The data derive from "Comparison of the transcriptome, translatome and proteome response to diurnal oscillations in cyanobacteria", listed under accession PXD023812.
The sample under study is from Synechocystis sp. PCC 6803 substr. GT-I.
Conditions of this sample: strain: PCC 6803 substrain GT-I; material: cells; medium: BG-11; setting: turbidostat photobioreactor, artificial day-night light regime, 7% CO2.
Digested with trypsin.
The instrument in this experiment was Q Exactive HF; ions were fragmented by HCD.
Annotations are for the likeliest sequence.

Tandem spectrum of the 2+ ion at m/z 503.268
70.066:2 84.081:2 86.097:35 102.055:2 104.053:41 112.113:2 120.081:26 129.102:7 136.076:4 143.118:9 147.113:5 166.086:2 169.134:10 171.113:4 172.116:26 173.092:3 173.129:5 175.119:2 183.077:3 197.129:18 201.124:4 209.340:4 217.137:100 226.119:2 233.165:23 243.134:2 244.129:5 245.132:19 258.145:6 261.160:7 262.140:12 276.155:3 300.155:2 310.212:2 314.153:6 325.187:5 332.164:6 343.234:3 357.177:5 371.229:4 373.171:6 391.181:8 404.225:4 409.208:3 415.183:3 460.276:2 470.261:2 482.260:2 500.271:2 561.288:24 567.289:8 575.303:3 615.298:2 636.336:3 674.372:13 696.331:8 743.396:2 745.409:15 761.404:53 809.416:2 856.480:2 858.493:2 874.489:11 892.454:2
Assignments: 84.081 is Imm-K-17, 86.097 is Imm-L/I, 102.055 is Imm-E, 104.053 is Imm-M, 129.102 is y1-18, 143.118 is internal LG-28, 147.113 is y1, 171.113 is internal LG, 173.129 is internal LS-28, 201.124 is internal LS, 217.137 is a2, 243.134 is internal LE, 244.129 is y2-18, 245.132 is b2, 258.145 is internal SLG, 262.140 is y2, 300.155 is internal GLE, 314.153 is b3-18, 332.164 is b3, 371.229 is internal LSLG, 373.171 is y3-18, 391.181 is y3, 415.183 is internal GLED, 561.288 is y5, 674.372 is y6, 743.396 is y7-18, 761.404 is y7, 856.480 is y8-18, 874.489 is y8
Assignment: MLSLGLEDK
Confidence: confident, 99%
Close rivals: none close
Mods: none | Share of listed intensity explained: 66% | Bond coverage: 7 of 8 | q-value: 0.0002 | Organism: Synechocystis sp. | Neutral mass: 1004.521 Da
Probably co-isolated: FLAVDAIEK (2+, m/z 503.28): 261.160 is b2, 276.155 is y2, 460.276 is y4, 575.303 is y5, 745.409 is y7, 858.493 is y8